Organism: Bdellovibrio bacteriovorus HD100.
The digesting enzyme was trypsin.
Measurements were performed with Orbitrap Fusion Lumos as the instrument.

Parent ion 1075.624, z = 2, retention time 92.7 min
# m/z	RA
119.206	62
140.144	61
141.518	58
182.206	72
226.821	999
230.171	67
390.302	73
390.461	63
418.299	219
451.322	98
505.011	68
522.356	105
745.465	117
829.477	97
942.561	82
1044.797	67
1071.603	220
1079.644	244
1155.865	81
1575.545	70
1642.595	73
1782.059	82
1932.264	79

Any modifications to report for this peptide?
Yes, it is modified: a TMTpro tag on the N-terminus and a TMTpro tag on K13.

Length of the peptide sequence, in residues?
A total of 13 residues.

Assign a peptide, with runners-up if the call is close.
#1 (tmtpro)-LFYTLEPAFELAK(tmtpro) | 0.99

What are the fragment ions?
451.322 y1
522.356 y2
1079.644 y7
418.299 b1
829.477 b4
942.561 b5
1071.603 b6
390.302 a1

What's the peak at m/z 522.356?
The ion y2 accounts for m/z 522.356: the last 2 residues (AK), charge 1+.

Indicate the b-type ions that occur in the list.
b1, b4, b5 and b6.

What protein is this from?
Uncharacterized protein (Bd1829, Q6MM19), residues 80 to 92.